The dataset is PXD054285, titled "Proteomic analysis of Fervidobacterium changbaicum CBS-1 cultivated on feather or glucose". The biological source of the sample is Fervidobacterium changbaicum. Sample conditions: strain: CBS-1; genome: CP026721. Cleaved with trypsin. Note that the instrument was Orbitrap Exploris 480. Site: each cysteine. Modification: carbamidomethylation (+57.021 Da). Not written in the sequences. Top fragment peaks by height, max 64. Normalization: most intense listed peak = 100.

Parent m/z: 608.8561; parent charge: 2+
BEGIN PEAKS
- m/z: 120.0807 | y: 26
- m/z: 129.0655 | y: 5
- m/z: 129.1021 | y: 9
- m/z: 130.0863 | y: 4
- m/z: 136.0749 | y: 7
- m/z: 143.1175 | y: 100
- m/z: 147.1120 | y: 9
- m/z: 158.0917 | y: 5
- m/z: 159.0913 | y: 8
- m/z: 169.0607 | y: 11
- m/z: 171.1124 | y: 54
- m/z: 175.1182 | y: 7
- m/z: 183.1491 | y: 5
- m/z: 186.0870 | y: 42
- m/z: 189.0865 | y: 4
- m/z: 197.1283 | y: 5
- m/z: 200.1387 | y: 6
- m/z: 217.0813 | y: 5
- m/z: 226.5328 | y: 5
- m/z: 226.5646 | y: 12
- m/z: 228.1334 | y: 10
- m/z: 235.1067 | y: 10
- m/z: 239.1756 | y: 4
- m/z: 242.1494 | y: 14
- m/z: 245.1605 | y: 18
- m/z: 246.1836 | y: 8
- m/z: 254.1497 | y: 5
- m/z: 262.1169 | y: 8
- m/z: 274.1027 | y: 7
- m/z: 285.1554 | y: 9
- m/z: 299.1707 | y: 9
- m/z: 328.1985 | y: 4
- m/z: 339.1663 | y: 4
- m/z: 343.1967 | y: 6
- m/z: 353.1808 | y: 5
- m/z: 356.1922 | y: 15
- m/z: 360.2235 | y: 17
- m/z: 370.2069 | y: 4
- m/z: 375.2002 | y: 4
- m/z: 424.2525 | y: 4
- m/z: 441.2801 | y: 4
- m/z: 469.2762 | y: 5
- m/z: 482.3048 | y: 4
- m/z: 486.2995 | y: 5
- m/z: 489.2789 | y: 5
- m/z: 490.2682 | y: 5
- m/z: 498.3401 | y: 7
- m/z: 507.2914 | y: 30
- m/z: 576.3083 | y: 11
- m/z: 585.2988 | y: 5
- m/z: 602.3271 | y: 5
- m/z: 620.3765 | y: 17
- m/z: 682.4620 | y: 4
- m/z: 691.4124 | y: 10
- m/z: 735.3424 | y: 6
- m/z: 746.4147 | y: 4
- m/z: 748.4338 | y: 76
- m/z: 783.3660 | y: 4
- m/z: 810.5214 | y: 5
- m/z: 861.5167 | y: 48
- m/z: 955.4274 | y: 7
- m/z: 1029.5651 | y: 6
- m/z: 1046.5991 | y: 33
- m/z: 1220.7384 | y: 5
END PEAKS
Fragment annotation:
y1 +K	147.1120
y2 +V	246.1836
y3 +N	360.2235
y4 +F	507.2914
y5 +I	620.3765
y6 +A	691.4124
y7 +G	748.4338
y8 +L	861.5167
y10 +GQ	1046.5991
b2 +AV	171.1124
b3 +G	228.1334
b4 +Q	356.1922
b5 +L	469.2762
y1-H2O	129.1021
y1-NH3	130.0863
y3-NH3	343.1967
y4-H2O	489.2789
y4-NH3	490.2682
y10-NH3	1029.5651
b4-NH3	339.1663
a2	143.1175
a3	200.1387
a4	328.1985
a5	441.2801
internal-GA	129.0655
internal-GQ-CO	158.0917
internal-GQ	186.0870
internal-QL	242.1494
internal-FN	262.1169
internal-VGQ	285.1554
internal-GQL	299.1707
internal-QLGA	370.2069
internal-IFN	375.2002
Imm-F	120.0807
Assignment: AVGQLGAIFNVK, near certain, 99%
Molecular formula: C56H93N15O15; Matched intensity: 76%; Backbone bonds with an ion: 10 of 11; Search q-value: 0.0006; Protein: ABC transporter substrate-binding protein (CBS1_02065, A0ABX5QQP1); Protein positions: 136-147; Protein's organism: Fervidobacterium changbaicum; Precursor neutral mass: 1215.698 Da; Order taken from the database: A1-V2
Another precursor seems to contribute: IPGSDHPDVVQALPLLR/3 at m/z 609.68, with y1 175.1182, y4 498.3401, y6 682.4620, y7 810.5214, y11 1220.7384